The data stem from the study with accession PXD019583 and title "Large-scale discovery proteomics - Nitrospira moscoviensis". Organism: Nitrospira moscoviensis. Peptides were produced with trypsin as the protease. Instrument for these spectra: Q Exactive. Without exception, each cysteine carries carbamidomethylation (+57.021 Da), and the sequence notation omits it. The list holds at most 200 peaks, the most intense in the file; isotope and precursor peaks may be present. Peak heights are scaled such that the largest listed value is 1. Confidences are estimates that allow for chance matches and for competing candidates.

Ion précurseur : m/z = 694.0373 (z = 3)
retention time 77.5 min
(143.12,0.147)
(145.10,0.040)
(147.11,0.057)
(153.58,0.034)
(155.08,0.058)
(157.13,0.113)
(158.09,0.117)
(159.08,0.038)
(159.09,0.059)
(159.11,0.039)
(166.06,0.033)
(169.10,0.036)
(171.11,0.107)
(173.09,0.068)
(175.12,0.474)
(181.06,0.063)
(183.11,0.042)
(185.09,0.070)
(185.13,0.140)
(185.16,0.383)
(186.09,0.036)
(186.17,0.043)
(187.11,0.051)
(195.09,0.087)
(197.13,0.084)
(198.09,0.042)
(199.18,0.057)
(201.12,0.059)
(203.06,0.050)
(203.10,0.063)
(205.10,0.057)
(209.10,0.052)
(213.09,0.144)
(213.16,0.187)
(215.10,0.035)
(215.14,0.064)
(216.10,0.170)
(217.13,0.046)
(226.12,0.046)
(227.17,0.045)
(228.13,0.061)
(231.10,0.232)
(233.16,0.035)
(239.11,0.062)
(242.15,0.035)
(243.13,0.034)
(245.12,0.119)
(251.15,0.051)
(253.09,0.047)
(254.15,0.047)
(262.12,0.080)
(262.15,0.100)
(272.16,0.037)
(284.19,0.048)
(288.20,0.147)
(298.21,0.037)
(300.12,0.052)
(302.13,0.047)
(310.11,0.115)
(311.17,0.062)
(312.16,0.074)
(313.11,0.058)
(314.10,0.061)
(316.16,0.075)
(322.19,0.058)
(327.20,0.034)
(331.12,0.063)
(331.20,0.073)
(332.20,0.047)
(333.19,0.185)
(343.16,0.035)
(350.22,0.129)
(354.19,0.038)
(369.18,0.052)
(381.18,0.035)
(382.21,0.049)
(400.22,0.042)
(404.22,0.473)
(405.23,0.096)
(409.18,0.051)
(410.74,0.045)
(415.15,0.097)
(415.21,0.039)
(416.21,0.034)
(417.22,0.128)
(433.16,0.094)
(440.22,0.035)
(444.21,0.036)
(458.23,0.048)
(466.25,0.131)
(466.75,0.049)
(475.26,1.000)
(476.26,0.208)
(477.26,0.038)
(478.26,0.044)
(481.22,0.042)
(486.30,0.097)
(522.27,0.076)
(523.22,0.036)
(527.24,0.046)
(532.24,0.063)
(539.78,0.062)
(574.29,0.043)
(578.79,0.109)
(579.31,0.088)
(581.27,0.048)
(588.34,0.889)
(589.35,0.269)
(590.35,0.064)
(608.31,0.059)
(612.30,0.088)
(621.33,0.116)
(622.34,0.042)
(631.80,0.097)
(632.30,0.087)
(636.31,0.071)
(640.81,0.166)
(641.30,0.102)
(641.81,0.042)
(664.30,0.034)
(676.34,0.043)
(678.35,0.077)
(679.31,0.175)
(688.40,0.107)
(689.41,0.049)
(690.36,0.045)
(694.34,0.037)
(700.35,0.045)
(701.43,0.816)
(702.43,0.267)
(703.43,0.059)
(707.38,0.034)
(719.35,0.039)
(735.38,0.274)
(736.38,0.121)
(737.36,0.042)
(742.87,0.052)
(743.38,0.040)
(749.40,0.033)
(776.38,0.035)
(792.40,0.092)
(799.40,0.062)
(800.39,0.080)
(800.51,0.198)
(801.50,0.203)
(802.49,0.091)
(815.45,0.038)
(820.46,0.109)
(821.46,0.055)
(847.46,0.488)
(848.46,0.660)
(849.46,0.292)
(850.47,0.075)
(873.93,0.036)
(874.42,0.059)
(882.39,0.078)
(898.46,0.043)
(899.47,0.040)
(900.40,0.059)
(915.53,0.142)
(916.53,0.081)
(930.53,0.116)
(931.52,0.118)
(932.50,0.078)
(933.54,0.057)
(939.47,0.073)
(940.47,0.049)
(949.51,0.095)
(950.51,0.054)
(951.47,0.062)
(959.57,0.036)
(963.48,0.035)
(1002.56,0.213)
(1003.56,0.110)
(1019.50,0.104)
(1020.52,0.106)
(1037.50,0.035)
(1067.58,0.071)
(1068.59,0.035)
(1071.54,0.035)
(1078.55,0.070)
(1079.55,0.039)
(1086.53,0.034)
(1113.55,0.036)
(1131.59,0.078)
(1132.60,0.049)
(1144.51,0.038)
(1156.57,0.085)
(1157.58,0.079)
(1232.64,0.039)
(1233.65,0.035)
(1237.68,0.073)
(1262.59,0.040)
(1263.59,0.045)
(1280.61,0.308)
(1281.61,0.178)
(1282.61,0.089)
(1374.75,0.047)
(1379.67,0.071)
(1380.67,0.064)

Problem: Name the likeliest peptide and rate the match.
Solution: VIHN[+0.9840]GVGGITESDVLLAAASR (good, 95%)

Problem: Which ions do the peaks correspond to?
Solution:
y5	475.26
y6	588.34
y7	701.43
b9	848.46
y1	175.12
y4	404.22
a2	185.16
b13	1280.61
b9 13C	849.46
b8	735.38
y6 13C	589.35
y7 13C	702.43
internal-TE	231.10
y10	1002.56
y5 13C	476.26
b2	213.16
y3	333.19
b13 13C	1281.61
b13++	640.81
internal-GI-CO	143.12
internal-TE-H2O	213.09
y9	915.53
internal-LA	185.13
b10-H2O++	466.25
b3	350.22
b8 13C	736.38
y2-NH3	245.12
y1-NH3	158.09
b6	621.33
internal-HN[+0.9840]G	310.11
internal-LA-CO	157.13
y10 13C	1003.56
a9	820.46
internal-GI	171.11
y2	262.15
b13-H2O++	631.80
y4 13C	405.23
b10	949.51
internal-TESD	433.16
b13 13C2	1282.61
b13-H2O++ 13C	632.30
internal-IT-H2O	197.13
y9 13C	916.53
y11	1131.59
b7	678.35
b5	522.27
y3-NH3	316.16
b9 13C2	850.47
b14	1379.67
b11	1078.55
internal-IT	215.14
y6 13C2	590.35
b14 13C	1380.67
internal-TE-CO	203.10
b6++	311.17
b11++	539.78
internal-GGI	228.13
y7 13C2	703.43
y12-NH3++	608.31
internal-LL-CO	199.18
a9 13C	821.46
b10 13C	950.51
internal-DV-CO	187.11
internal-IH	251.15
internal-HN[+0.9840]GV	409.18
internal-SD	203.06
b10-H2O++ 13C	466.75
y11 13C	1132.60
y5-NH3	458.23
internal-HN[+0.9840]	253.09
internal-SDV	302.13
internal-GIT-H2O	254.15
internal-LL	227.17
b13-NH3	1263.59
a2 13C	186.17
b12-H2O++	574.29
b6 13C	622.34
b13-H2O	1262.59
b11 13C	1079.55
y12	1232.64
internal-SDVL	415.21
internal-AS	159.08
y5 13C2	477.26
internal-GIT	272.16
internal-LLA	298.21
internal-DV	215.10
y12 13C	1233.65
a8	707.38
internal-VGGI	327.20

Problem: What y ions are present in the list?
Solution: y1, y2, y3, y4, y5, y6, y7, y9, y10, y11 and y12.